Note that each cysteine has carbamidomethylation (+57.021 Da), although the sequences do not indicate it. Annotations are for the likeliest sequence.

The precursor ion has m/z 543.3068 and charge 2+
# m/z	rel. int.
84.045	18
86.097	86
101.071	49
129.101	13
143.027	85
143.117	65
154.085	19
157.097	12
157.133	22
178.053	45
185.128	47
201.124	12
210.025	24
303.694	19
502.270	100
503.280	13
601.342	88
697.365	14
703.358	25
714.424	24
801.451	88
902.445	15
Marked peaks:
84.045: imm(Q-NH3)
86.097: imm(L/I)
101.071: imm(Q)
129.101: a2
157.097: b2
201.124: internal SL
502.270: y5
601.342: y6
714.424: y7
801.451: y8
Peptide call: VGQSLVGQAAR - almost certain, 99%
Modified residues: none | Theoretical neutral mass: 1084.5989 Da | Precursor mass error: +0.1 ppm | Protein: Circadian input-output histidine kinase CikA (RAM_23045, A0A9R0U9Q2) | Organism: Amycolatopsis mediterranei | Precursor neutral mass: 1084.599 Da | Order not shown by the fragments: V1-G2, G7-R11

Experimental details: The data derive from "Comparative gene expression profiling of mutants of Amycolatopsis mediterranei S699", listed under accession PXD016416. Sample source (organism): Amycolatopsis mediterranei S699. Recorded for this sample: material: cells. Proteins were digested with trypsin. Instrument = Q Exactive.